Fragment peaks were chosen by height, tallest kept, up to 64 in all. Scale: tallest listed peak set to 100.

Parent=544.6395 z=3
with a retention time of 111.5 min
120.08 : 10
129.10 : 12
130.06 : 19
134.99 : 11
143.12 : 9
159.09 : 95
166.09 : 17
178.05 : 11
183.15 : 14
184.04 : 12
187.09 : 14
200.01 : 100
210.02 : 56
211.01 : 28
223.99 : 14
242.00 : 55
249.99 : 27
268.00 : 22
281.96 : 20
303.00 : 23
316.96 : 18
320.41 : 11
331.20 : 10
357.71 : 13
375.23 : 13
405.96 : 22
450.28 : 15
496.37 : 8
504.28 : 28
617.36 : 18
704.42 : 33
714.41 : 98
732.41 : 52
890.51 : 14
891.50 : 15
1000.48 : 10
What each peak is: y3 +SLR (375.23), y4 +E (504.28), y5 +L (617.36), y6 +P (714.41), y6^2 (357.71), b4 (450.28), b7^2 +PGG (331.20), b8 +A (732.41), a8 (704.42), imm W (159.09)
Best candidate: RPPVPGGAWPLESLR (confident, 99%)
PTMs: none | Share of listed intensity explained: 40% | Bond coverage: 7 of 14 | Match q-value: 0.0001

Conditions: Species in the dataset: Leishmania tarentolae and Trypanosoma cruzi cruzi. Proteins were subjected to digestion with trypsin. Spectra from Q Exactive.